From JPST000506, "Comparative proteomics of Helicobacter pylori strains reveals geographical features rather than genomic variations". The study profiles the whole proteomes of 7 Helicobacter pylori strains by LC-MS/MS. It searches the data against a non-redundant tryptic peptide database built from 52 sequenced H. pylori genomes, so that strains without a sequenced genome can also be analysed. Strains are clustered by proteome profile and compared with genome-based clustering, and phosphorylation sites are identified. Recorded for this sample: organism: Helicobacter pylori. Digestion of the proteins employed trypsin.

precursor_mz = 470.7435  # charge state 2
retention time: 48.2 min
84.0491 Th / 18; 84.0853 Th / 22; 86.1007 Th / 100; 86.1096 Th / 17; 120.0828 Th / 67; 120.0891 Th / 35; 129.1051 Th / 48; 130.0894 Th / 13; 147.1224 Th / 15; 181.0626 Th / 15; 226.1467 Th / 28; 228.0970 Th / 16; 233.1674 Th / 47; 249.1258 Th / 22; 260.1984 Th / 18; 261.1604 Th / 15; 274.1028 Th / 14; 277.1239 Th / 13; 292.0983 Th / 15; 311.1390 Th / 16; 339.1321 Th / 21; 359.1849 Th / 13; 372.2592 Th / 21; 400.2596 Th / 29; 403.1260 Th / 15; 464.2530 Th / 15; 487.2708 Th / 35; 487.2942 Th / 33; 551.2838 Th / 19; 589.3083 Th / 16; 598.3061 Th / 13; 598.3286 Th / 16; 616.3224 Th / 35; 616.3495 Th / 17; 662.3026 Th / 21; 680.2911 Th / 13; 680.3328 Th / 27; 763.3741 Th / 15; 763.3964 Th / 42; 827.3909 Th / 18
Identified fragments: 120.0828 (immonium F), 233.1674 (a2), 260.1984 (y2), 261.1604 (b2), 274.1028 (int ESG), 292.0983 (int SGM[+15.9949]), 464.2530 (y4), 551.2838 (y5), 680.3328 (y6), 763.3964 (y7-CH4SO), 827.3909 (y7)
Likeliest peptide: IFESGM[+15.9949]IK (99%)
Calculated mass: 939.4736 Da
Bond coverage: 5 of 7
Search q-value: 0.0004
Order not shown by the fragments: G5-M6, I7-K8